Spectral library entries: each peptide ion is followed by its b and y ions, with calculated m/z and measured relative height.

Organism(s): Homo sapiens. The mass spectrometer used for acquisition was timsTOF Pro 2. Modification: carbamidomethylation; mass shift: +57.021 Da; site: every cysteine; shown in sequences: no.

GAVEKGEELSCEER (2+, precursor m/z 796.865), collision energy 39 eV
304.162 882 y2
357.177 582 b4
485.272 524 b5
542.293 805 b6
593.235 999 y4
671.336 766 b7
680.267 747 y5
793.351 757 y6
800.378 543 b8
913.463 902 b9
922.393 504 y7
1108.458 931 y9
1236.552 485 y10

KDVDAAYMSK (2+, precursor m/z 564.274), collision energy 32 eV
234.145 512 y2
244.129 999 b2
365.185 625 y3
458.225 184 b4
528.249 420 y4
529.262 282 b5
599.286 446 y5
600.299 328 b6
670.323 256 y6
763.362 323 b7
785.350 359 y7
884.418 230 y8
894.403 328 b8
981.435 420 b9
999.445 461 y9

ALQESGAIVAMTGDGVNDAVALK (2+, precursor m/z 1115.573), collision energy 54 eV
331.234 627 y3
442.230 705 b4
501.340 333 y5
529.262 539 b5
616.366 450 y6
657.320 803 b7
730.409 764 y7
770.404 215 b8
869.473 705 b9
886.499 548 y9
940.510 500 b10
1001.526 999 y10
1058.548 930 y11
1071.550 401 b11
1159.595 441 y12
1290.636 313 y13
1361.673 676 y14
1401.668 637 b15
1460.741 431 y15

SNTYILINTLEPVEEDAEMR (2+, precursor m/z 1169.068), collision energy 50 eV
466.193 481 b4
579.277 999 b5
692.361 284 b6
750.309 962 y6
805.445 432 b7
879.351 777 y7
978.420 826 y8
1020.536 592 b9
1075.472 765 y9
1133.620 851 b10
1204.515 765 y10
1317.599 913 y11

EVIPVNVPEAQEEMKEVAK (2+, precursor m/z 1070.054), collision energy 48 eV
342.202 718 b3
439.255 999 b4
538.324 417 b5
652.366 456 b6
705.396 834 y6
751.435 679 b7
963.482 815 y8
1388.673 630 y12

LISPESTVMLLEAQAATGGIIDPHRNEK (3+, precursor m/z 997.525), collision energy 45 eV
227.175 994 b2
314.207 999 b3
390.198 382 y3
390.709 328 y6²⁺
540.303 486 b5
546.299 49 y4
627.335 491 b6
704.371 262 y13²⁺
728.383 333 b7
739.889 606 y14²⁺
780.411 595 y6
803.918 513 y15²⁺
827.451 322 b8
839.437 464 y16²⁺
895.438 235 y7
903.958 480 y17²⁺
958.491 224 b9
960.500 540 y18²⁺
1008.522 333 y8
1017.042 431 y19²⁺
1071.575 355 b10
1082.563 780 y20²⁺
1132.097 530 y21²⁺
1182.621 420 y22²⁺
1184.660 513 b11
1226.137 339 y23²⁺
1235.649 213 y11
1290.658 229 y24²⁺
1336.697 410 y12
1339.184 530 y25²⁺
1382.700 464 y26²⁺
1384.739 224 b13
1439.242 120 y27²⁺

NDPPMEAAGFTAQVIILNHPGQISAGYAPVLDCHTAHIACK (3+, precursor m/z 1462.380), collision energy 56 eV
378.181 848 y3
699.361 833 y6
826.340 151 b8
1325.609 681 y11
1429.642 999 b14
1481.232 136 b29²⁺

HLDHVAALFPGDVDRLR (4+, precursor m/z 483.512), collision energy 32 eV
366.177 355 b3
387.217 37 y6²⁺
444.304 208 y3
464.254 999 y8²⁺
503.236 669 b4
537.788 718 y9²⁺
658.399 371 y5
665.367 383 y12²⁺
673.342 347 b6
744.379 314 b7
857.463 257 b8
927.501 489 y8
1273.632 37 b12

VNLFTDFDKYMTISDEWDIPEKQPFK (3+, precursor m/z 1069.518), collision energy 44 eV
493.787 806 y8²⁺
647.388 999 y5
873.483 614 y7
960.440 495 b16²⁺
1110.993 641 b18²⁺
1185.570 596 y19²⁺
1367.141 651 y22²⁺
1440.676 687 y23²⁺

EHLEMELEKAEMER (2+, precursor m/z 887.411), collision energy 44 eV
509.235 303 b4
564.245 614 y4
635.282 999 y5
1005.503 344 y8
1134.546 442 y9